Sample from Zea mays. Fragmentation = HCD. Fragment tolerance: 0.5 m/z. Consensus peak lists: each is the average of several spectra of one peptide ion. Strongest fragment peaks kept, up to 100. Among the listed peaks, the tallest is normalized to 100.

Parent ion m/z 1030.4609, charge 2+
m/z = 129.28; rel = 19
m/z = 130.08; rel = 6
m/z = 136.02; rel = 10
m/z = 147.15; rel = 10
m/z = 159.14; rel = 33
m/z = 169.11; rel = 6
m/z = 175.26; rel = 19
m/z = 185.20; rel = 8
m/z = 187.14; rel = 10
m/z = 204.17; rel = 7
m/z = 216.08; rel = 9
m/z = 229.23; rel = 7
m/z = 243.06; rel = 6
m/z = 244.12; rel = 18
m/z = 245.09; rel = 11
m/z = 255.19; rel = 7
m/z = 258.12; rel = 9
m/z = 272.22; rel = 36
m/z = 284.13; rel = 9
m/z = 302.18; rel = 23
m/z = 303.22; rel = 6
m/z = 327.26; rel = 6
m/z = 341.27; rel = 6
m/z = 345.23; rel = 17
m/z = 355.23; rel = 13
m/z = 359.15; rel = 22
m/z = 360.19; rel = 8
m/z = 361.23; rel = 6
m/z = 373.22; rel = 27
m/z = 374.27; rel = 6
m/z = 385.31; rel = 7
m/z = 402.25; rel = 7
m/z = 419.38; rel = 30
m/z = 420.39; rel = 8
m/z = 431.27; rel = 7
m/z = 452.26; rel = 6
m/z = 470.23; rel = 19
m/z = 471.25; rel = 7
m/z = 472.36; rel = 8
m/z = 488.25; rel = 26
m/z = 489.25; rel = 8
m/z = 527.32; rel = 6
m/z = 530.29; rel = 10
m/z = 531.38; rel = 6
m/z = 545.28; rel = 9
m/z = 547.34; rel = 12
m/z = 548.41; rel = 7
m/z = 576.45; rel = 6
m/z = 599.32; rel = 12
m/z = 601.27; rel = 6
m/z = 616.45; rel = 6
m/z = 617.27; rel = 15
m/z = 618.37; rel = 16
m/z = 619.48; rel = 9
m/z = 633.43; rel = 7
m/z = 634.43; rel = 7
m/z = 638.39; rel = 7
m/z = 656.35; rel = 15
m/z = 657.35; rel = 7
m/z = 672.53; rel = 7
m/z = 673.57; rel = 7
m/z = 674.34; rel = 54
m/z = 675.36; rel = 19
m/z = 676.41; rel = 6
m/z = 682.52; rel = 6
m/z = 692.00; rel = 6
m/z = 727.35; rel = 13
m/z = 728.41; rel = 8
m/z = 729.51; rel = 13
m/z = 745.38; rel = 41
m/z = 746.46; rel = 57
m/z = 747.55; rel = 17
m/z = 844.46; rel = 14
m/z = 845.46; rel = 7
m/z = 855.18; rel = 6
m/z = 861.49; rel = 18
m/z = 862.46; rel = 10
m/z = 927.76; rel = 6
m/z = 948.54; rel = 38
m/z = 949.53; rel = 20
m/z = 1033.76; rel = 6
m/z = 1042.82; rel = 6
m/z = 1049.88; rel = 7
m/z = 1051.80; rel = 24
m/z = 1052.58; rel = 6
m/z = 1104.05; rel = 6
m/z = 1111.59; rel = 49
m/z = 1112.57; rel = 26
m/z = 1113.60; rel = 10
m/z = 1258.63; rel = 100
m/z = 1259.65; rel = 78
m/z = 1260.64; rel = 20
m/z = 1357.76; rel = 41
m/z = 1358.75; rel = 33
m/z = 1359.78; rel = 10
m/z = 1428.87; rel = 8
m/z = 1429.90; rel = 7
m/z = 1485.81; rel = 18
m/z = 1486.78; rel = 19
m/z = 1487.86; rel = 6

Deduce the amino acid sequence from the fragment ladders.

The 2+ precursor at m/z 1030.4609 corresponds to a neutral mass of 2058.907 Da.

Starting from water plus a proton (19.018), the y series reads from the C-terminus:
y1 175.26: +156.24 = R
y2 272.22: +96.96 = P
y3 419.38: +147.16 = F
y5 618.37: +198.99 = maybe A + K/Q; order not shown
y6 746.46: +128.09 = K/Q
y7 861.49: +115.03 = D
y8 948.54: +87.05 = S
y9 1111.59: +163.05 = Y
y10 1258.63: +147.04 = F
y11 1357.76: +99.13 = V
y12 1428.87: +71.11 = A
y13 1485.81: +56.94 = G
Last y ion to whole peptide (MH+): 574.10 = a gap, left open

Sequence with mass gaps: [574.10]GAVFYSD(K/Q)[198.99]FPR.

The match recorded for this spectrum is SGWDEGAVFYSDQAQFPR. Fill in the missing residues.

574.10 = SGWDE (calculated 574.202)
198.99 = AQ (calculated 199.096)
Total: 2058.907 Da calculated, 2058.907 Da from the precursor.

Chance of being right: 99%
Annotated peaks: 175.26 y1; 272.22 y2; 419.38 y3; 618.37 y5; 746.46 y6; 861.49 y7; 948.54 y8; 1111.59 y9; 1258.63 y10; 1357.76 y11; 1428.87 y12; 1485.81 y13; 1112.57 b10; 255.19 y2-17; 402.25 y3-17; 530.29 y4-17; 729.51 y6-17; 844.46 y7-17; 547.34 y4 or a5; 136.02 immonium Y; 159.14 immonium W; 420.39 y3 isotope; 747.55 y6 isotope; 845.46 y7-17 isotope; 862.46 y7 isotope; 1113.60 b10 isotope; 1259.65 y10 isotope; 1358.75 y11 isotope; 1429.90 y12 isotope; 1486.78 y13 isotope